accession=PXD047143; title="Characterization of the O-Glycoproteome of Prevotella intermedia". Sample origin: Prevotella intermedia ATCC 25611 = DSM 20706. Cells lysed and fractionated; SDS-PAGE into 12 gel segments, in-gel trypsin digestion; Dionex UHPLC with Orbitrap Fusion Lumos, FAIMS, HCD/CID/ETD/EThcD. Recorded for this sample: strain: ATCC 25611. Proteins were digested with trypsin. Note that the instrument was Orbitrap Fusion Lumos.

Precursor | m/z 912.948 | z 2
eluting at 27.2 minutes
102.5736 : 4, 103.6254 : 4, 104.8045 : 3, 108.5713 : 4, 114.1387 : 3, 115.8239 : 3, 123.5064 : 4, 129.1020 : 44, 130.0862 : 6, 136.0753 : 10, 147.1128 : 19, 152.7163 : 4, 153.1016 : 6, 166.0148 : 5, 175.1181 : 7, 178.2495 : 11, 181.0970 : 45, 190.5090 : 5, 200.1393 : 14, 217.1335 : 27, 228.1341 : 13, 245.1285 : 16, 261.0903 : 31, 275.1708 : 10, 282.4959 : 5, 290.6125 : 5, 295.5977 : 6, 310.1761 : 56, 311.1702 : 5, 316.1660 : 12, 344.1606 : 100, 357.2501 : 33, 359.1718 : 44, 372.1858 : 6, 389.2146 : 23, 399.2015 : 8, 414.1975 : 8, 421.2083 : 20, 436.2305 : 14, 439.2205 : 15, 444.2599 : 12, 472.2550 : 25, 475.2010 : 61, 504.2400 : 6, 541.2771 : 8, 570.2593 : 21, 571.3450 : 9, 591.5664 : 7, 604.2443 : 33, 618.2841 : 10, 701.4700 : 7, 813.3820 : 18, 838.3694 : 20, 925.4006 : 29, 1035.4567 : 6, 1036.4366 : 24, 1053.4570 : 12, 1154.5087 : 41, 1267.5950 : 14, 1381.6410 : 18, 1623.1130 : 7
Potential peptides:
  KAPFNLTQSGYNDNGAK - 99%
Mods: none; Theoretical neutral mass: 1823.8802 Da; Backbone bonds with an ion: 12 of 16; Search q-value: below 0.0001; Neutral mass: 1823.881 Da; Order taken from the database: K1-A2, P3-F4, G10-Y11, G15-A16
Explained peaks:
359.1718,internal-PFN
129.1020,y1-H2O
1154.5087,y11
925.4006,y9
472.2550,internal-PFNL
1036.4366,y10-NH3
389.2146,y4
838.3694,y8
147.1128,y1
1381.6410,y13
813.3820,y15(2+)
1267.5950,y12
200.1393,b2
1053.4570,y10
316.1660,internal-APF
444.2599,b4
136.0753,Y immonium
618.2841,y6
275.1708,y3
541.2771,b5-NH3
1035.4567,y10-H2O
504.2400,y5
372.1858,y4-NH3
130.0862,y1-NH3